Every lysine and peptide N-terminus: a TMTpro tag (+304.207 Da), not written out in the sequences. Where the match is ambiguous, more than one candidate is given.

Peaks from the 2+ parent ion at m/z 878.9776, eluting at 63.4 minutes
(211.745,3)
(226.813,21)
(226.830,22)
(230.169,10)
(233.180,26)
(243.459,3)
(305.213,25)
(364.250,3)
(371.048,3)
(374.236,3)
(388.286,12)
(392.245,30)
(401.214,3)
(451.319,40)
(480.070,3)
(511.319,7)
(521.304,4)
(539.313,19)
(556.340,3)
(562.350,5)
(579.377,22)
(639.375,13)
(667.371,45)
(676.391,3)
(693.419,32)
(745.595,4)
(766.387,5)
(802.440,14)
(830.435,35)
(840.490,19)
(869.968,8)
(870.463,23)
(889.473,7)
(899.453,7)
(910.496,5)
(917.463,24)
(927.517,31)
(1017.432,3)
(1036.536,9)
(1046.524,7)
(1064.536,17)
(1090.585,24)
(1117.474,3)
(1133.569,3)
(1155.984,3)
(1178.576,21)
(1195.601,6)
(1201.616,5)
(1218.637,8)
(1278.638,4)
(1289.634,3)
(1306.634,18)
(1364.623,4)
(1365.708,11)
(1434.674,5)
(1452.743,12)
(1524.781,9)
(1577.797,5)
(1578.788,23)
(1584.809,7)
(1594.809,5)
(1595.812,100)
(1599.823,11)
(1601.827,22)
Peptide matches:
1. SFQYSFNQK: 0.99
Formula: C69[13C]14H123N15[15N]4O22
Mass error: -2.0 ppm
Explained intensity: 61%
Cleavages seen: 8 of 8
Protein match: STAS domain-containing protein (Bd1409, Q6MN53)
Position in protein: 19-27
Taxon: Bdellovibrio bacteriovorus
Residues the ladder does not order: none
Peaks accounted for: whole tag (305.21) | a1 (364.25) | b1 (392.25) | y1 (451.32) | a2 (511.32) | b2-H2O (521.30) | b2 (539.31) | y2-NH3 (562.35) | y2 (579.38) | a3 (639.38) | b3 (667.37) | y3-NH3 (676.39) | y3 (693.42) | a4 (802.44) | b4 (830.44) | y4 (840.49) | p-H2O²⁺ (869.97) | p-NH3²⁺ (870.46) | a5 (889.47) | b5-H2O (899.45) | y5-NH3 (910.50) | b5 (917.46) | y5 (927.52) | a6 (1036.54) | b6-H2O (1046.52) | b6 (1064.54) | y6 (1090.59) | b7 (1178.58) | y7-NH3 (1201.62) | y7 (1218.64) | a8 (1278.64) | b8 (1306.63) | y8 (1365.71)

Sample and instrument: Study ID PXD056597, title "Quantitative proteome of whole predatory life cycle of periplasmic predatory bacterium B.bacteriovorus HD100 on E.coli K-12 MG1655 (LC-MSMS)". The sample under study is from Bdellovibrio bacteriovorus HD100. Sample details: strain: HD100 and K-12 MG1655; material: cell pellet; genotype: wild type; medium: Ca/HEPES buffer. Proteolysis: trypsin. Mass spectrometer: Orbitrap Fusion Lumos.